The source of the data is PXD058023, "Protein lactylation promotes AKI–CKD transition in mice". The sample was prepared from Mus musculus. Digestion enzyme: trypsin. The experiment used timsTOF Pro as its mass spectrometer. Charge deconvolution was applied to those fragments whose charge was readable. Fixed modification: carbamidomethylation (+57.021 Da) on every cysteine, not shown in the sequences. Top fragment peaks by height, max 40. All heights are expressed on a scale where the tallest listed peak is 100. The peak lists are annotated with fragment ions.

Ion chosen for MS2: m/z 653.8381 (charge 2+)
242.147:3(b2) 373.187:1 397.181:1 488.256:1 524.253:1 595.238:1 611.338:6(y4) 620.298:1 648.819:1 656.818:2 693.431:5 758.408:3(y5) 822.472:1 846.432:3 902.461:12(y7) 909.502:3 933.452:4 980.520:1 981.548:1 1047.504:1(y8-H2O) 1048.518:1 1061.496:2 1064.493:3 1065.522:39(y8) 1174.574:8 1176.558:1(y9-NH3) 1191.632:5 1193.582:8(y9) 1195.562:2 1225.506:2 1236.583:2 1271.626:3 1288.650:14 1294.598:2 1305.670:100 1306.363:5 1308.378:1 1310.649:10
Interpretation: IQYGSFSYK[+86.0368]K, 80% / IQYGSFSYKK[+86.0368], 5%
Same sequence; the site is what is uncertain.
From protein: Inositol oxygenase (Miox, Q9QXN5)